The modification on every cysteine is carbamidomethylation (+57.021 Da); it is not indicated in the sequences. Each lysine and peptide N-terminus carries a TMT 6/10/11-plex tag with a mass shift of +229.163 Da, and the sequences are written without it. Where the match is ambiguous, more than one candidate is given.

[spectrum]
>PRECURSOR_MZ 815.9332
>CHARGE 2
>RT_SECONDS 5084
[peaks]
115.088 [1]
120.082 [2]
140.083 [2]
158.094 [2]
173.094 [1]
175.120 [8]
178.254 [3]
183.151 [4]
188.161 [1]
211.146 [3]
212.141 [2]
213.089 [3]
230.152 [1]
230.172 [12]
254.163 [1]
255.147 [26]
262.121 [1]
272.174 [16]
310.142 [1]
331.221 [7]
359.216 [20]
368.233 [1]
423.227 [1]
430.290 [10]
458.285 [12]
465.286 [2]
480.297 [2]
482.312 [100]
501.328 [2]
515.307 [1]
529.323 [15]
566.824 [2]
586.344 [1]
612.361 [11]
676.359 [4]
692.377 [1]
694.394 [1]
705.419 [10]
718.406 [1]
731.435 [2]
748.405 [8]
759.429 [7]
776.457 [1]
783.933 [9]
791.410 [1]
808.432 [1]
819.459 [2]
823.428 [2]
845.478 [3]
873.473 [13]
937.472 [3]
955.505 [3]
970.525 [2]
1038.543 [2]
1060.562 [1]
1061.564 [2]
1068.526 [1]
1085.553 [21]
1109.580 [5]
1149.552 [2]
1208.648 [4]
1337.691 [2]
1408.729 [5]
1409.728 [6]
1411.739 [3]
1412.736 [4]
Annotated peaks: 175.12: y1; 272.17: y2; 482.31: y4; 694.39: y6; 808.43: y7; 955.51: y8; 359.22: b1; 458.29: b2; 529.32: b3; 676.36: b4; 823.43: b5; 937.47: b6; 1149.55: b8; 158.09: y1-17; 254.16: y2-18; 255.15: y2-17; 368.23: y3-17; 465.29: y4-17; 791.41: y7-17; 1038.54: y9-64; 1109.58: y10-64; 1208.65: y11-64; 612.36: b4-64; 759.43: b5-64; 873.47: b6-64; 970.53: b7-64; 1085.55: b8-64; 331.22: a1; 430.29: a2; 501.33: a3; 783.93: p-64^2; 183.15: internal PI-28; 211.15: internal PI; 213.09: internal PD; 262.12: internal FN; 310.14: internal PDP; 423.23: internal PDPI; 120.08: immonium F; 230.17: intact tag
Peptide call: EVAM(ox)FNPDPIPR
Estimated probability: 99%
Modifications: oxidation on M4
Monoisotopic mass: 1629.8388 Da
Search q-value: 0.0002
Protein match: Phosphoesterase RecJ domain protein (Dhaf_3674, B8FR04)
Protein positions: 48-59
Order not shown by the fragments: P7-D8, P9-I10

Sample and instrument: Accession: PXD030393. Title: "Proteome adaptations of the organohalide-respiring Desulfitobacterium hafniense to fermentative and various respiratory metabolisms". Origin (species): Desulfitobacterium hafniense DCB-2. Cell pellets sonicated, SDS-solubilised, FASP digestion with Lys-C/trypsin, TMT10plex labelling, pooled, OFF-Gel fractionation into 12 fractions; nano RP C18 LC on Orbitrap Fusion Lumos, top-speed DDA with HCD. Proteins were subjected to digestion with trypsin. How were the spectra acquired? On Orbitrap Fusion Lumos, using HCD.